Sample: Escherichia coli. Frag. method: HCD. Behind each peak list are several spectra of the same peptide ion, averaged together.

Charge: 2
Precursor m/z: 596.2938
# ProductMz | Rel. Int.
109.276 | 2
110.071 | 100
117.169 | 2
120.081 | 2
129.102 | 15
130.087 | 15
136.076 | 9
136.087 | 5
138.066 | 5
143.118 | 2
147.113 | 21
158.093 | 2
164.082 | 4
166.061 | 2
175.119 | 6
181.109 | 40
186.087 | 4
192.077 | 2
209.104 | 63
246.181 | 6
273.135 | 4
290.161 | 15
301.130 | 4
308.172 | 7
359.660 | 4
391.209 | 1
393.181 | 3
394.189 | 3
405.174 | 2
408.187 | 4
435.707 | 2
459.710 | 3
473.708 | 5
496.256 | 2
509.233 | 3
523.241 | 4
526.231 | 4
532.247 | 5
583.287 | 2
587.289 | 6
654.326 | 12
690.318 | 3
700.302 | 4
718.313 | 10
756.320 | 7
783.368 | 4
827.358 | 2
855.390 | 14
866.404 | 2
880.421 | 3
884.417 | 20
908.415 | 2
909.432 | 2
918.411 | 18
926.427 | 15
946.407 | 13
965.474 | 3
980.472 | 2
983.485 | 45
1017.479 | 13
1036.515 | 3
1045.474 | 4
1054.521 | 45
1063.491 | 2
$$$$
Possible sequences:
#1 HAVTEASPMVK and a sodium ion in place of a proton (+21.982 Da), position not fixed by the fragments: very high
Protein: Small ribosomal subunit protein bS6 (rpsF, P02358)
Protein positions: 94-104
Taxon: Escherichia coli
Peaks accounted for: 110.071 immonium H; 129.102 y1-H2O; 130.087 y1-NH3; 147.113 y1; 181.109 a2; 209.104 b2; 246.181 y2; 290.161 b3-H2O; 308.172 b3; 359.660 b7^2; 391.209 b4-H2O; 408.187 b8^2; 473.708 b9^2; 523.241 b10^2; 587.289 prec-H2O^2; 690.318 a7; 700.302 b7-H2O; 718.313 b7; 783.368 y7; 866.404 y8-H2O; 884.417 y8; 918.411 a9; 946.407 b9; 965.474 y9-H2O; 983.485 y9; 1017.479 a10; 1036.515 y10-H2O; 1045.474 b10; 1054.521 y10